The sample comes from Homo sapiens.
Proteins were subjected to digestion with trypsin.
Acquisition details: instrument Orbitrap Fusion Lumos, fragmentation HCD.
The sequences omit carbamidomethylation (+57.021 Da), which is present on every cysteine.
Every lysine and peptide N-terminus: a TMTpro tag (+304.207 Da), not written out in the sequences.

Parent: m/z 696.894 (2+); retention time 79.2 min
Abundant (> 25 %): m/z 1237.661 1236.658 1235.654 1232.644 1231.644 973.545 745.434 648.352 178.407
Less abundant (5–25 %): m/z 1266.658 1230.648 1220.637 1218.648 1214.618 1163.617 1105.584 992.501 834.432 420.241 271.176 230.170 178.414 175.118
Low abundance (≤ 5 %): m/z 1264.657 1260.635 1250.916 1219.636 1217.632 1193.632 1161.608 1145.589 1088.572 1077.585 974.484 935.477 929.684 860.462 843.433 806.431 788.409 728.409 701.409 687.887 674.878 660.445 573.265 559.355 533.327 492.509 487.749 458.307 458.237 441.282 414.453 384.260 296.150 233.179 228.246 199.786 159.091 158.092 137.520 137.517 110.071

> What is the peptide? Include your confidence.
1. DLDWTGLLR (prob. 0.99)

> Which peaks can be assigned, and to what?
y1-NH3 (158.092) | imm(W) (159.091) | y1 (175.118) | y2-NH3 (271.176) | y3-NH3 (384.260) | b1 (420.241) | y4-NH3 (441.282) | internal WTGL (458.237) | y4 (458.307) | b2 (533.327) | y5 (559.355) | b3 (648.352) | parent-H2O++ (687.887) | y6-NH3 (728.409) | y6 (745.434) | a4 (806.431) | b4 (834.432) | y7-NH3 (843.433) | y7 (860.462) | b5 (935.477) | y8 (973.545) | b6-H2O (974.484) | b6 (992.501) | a7 (1077.585) | b7 (1105.584)